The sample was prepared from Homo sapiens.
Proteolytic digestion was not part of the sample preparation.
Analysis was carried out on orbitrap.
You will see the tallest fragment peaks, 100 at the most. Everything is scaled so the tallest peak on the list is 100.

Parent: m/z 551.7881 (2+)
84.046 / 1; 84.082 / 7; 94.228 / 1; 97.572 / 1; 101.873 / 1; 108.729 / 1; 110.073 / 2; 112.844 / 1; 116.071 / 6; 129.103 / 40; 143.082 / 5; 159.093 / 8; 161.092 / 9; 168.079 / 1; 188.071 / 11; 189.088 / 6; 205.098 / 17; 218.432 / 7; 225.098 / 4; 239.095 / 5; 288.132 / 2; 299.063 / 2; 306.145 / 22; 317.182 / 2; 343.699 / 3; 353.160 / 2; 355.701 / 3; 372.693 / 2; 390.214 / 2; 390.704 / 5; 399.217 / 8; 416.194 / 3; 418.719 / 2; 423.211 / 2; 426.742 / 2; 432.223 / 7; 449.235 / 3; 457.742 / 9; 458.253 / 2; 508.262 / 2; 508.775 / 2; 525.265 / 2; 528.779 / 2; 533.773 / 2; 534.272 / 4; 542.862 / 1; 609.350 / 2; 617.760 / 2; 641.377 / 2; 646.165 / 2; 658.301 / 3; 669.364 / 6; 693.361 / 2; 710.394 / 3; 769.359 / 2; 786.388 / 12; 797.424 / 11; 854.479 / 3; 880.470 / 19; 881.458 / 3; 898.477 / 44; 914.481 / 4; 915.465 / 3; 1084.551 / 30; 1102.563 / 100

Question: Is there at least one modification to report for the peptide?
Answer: No, none.

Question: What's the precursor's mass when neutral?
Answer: Subtract 1.00728 from the m/z and multiply the result by 2: 1101.562 Da.

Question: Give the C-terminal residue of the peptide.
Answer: Tryptophan, i.e. W.

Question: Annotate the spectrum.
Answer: y1 +W 205.098, y2 +T 306.145, y5 +SHQ 658.301, y6 +K 786.388, y7 +K 914.481, y7(2+) 457.742, y8(2+) +T 508.262, b2 +ST 189.088, b3 +K 317.182, b6 +KSH 669.364, b7 +Q 797.424, b7(2+) 399.217, b8 +T 898.477, y2-18 288.132, y3-18 416.194, y6-17 769.359, y7-17(2+) 449.235, b7-18(2+) 390.214, b7-17(2+) 390.704, b8-18 880.470, b8-17 881.458, a2 161.092, a6 641.377, prec 1102.563, internal SH 225.098, imm Q-17 84.046, imm K-17 84.082, imm H 110.073, imm W 159.093

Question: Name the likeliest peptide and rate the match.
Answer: STKKSHQTW (confidence 0.99)

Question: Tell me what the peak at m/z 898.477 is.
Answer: Ion: b8. m/z: 898.477. Corresponds to the first 8 residues (STKKSHQT), charge 1+.